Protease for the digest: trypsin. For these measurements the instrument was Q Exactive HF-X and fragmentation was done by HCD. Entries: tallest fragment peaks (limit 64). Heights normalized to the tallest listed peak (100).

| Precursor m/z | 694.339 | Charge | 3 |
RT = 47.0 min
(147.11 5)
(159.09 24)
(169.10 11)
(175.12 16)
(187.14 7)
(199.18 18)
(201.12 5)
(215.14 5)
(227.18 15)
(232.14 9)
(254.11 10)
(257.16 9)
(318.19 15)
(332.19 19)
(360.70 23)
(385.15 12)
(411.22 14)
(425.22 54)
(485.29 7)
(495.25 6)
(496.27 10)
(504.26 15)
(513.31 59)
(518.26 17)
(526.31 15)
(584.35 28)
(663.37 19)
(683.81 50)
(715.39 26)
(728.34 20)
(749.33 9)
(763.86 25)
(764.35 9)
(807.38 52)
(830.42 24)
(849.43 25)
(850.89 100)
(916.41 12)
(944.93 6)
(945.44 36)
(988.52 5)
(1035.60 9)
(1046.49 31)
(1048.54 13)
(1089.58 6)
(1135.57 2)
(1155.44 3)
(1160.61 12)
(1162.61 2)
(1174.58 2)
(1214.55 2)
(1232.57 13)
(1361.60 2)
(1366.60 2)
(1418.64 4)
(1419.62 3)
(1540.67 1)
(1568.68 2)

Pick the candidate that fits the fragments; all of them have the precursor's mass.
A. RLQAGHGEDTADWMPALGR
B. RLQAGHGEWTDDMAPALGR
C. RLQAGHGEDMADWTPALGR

B, peptide RLQAGHGEWTDDMAPALGR.

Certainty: 99%
Assignments:
159.09 → Imm-W
169.10 → internal AP
175.12 → y1
232.14 → y2
257.16 → y5++
332.19 → b6++
360.70 → b7++
425.22 → b8++
513.31 → y5
518.26 → b9++
526.31 → b5
584.35 → y6
663.37 → b6
683.81 → b12++
715.39 → y7
749.33 → b13++
830.42 → y8
849.43 → b8
945.44 → y9
1046.49 → y10
1214.55 → y11-H2O
1232.57 → y11
1366.60 → b12
1418.64 → y13
1568.68 → b14